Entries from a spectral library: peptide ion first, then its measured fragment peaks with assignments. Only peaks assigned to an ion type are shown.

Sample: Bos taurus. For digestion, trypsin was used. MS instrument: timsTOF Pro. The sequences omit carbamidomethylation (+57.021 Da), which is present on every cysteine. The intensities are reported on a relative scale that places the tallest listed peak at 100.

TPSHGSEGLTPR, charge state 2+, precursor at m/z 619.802
* 255.149;28 (y2-NH3)
* 477.239;100 (y9(2+))
* 543.319;28 (y5)
* 569.278;46 (y11(2+))
* 611.302;82 (p-NH3(2+))
* 672.355;30 (y6)
* 696.296;26 (b7)
* 741.371;15 (y7-H2O)
* 759.383;24 (y7)
* 816.417;94 (y8)
* 953.468;30 (y9)
* 1137.556;25 (y11)
Posterior probability: 99%